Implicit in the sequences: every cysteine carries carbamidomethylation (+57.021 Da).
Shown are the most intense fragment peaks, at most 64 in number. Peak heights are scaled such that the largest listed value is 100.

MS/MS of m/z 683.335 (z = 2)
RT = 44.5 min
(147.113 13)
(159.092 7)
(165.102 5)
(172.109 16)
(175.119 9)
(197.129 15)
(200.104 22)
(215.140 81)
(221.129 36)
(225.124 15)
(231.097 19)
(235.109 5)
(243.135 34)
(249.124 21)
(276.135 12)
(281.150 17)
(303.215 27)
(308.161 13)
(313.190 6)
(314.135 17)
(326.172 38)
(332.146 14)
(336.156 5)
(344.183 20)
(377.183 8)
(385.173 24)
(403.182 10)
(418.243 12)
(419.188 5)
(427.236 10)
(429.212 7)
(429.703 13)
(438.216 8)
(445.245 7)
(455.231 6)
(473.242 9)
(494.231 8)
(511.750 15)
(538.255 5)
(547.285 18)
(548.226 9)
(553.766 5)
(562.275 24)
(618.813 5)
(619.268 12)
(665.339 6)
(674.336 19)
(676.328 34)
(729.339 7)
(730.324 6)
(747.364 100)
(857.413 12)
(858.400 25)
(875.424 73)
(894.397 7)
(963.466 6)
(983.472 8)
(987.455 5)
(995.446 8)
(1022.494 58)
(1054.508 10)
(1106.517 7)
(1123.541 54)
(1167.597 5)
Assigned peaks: 147.113 is y1 +K | 303.215 is y2 +R | 418.243 is y3 +D | 547.285 is y4 +E | 676.328 is y5 +E | 747.364 is y6 +A | 875.424 is y7 +Q | 438.216 is y7(2+) | 1022.494 is y8 +F | 511.750 is y8(2+) | 1123.541 is y9 +T | 562.275 is y9(2+) | 618.813 is y10(2+) +L | 243.135 is b2 +EL | 344.183 is b3 +T | 857.413 is y7-18 | 858.400 is y7-17 | 429.212 is y7-18(2+) | 429.703 is y7-17(2+) | 1106.517 is y9-17 | 553.766 is y9-17(2+) | 225.124 is b2-18 | 326.172 is b3-18 | 473.242 is b4-18 | 215.140 is a2 | 674.336 is p-18(2+) | 172.109 is int QA-28 | 200.104 is int QA | 221.129 is int TF-28 | 249.124 is int TF | 276.135 is int FQ | 377.183 is int TFQ
Best hit: ELTFQAEEDRK
Estimated probability: 99%
Elemental formula: C58H92N16O22; Calculated mass: 1364.6572 Da; Bonds covered: 10 of 10; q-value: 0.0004; Neutral mass: 1364.655 Da

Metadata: In terms of species, the sample is from Bombyx mori. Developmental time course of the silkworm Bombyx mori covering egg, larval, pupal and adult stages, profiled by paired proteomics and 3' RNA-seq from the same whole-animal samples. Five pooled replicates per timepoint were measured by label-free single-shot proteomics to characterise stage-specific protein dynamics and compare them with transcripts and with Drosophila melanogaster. Sample details: material: whole animal; time: pupa, day 3 post-pupation; stage: pupa. Cleaved with trypsin. Setup: Orbitrap Exploris 480, HCD.